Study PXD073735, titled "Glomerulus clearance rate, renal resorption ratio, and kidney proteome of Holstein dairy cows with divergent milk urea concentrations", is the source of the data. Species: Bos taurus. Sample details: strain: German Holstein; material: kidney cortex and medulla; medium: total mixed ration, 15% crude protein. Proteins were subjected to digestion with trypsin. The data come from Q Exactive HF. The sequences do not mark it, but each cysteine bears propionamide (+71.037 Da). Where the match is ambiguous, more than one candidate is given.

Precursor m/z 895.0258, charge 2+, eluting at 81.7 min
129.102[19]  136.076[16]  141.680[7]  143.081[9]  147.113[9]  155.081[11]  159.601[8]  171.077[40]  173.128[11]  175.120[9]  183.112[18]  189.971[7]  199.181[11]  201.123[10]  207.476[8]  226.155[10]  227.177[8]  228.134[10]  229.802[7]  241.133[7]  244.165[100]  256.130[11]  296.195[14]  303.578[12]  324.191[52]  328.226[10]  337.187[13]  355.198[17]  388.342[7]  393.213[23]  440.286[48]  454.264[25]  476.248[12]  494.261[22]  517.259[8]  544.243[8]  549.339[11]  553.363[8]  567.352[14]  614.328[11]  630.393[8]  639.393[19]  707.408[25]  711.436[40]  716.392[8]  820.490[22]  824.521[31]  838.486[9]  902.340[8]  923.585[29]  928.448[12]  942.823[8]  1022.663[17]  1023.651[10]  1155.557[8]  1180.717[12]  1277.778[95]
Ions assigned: 147.113 [y1 +K], 244.165 [y2 +P], 440.286 [y4 +PV], 553.363 [y5 +I], 711.436 [y7 +GT], 824.521 [y8 +L], 923.585 [y9 +V], 1022.663 [y10 +V], 1180.717 [y12 +GT], 1277.778 [y13 +P], 639.393 [y13++], 324.191 [b3 +(pyro)-QVL], 129.102 [y1-H2O], 226.155 [y2-H2O], 630.393 [y13-H2O++], 393.213 [b4-H2O], 494.261 [b5-H2O], 183.112 [a2], 296.195 [a3], 155.081 [int. PG], 173.128 [int. LS-CO], 201.123 [int. LS], 256.130 [int. TPG], 355.198 [int. PGTV], 454.264 [int. PGTVV], 567.352 [int. PGTVVL]
Likeliest peptide: (pyro)-QVLSTPGTVVLGTIPVPK [near certain]
Chemical formula: C83H141N19O24 | Calculated monoisotopic mass: 1788.0397 Da | Error: -1.5 ppm